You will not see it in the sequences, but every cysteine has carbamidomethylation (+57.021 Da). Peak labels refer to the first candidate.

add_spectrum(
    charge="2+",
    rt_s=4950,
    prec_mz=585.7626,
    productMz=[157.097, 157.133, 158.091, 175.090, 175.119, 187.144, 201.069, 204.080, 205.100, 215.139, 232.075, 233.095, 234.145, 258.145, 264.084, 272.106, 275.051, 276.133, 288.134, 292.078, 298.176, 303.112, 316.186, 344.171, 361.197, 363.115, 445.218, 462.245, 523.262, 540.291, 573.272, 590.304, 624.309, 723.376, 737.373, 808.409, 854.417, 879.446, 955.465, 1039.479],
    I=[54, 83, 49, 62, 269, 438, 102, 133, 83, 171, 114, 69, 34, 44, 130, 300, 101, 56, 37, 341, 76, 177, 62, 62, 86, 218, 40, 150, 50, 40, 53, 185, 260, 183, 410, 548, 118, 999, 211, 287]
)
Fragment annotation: y1 +R 175.119, y2 +W 361.197, y3 +T 462.245, y4 +Q 590.304, y5 +F 737.373, y6 +A 808.409, y7 +A 879.446, y8 +C 1039.479, b2 +MC 292.078, b3 +A 363.115, y1-NH3 158.091, y2-NH3 344.171, y3-NH3 445.218, y4-NH3 573.272, a2 264.084, internal-CA-CO 204.080, internal-CA 232.075, internal-FQ 276.133, internal-TW 288.134, internal-CAA 303.112
Peptide: MCAAFQTWR (confidence 0.99)
Mods: only the fixed ones
Formula: C51H75N15O13S2
Calculated mass: 1169.5110 Da
Bonds covered: 8 of 8
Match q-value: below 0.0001
Protein: Aminopeptidase N (pepN, Q5LPK7)
Residues: 805-813
Precursor neutral mass: 1169.511 Da
Order not shown by the fragments: none

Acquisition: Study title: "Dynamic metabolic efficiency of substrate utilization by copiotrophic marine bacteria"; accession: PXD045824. The study covers Alteromonas macleodii and Ruegeria pomeroyi DSS-3. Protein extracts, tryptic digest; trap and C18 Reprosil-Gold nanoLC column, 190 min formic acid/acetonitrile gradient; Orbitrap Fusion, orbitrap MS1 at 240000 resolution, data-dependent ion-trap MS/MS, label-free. Sample details: strain: DSS-3; material: cells; medium: acetate. Proteins were digested with trypsin. Data acquired on Orbitrap Fusion.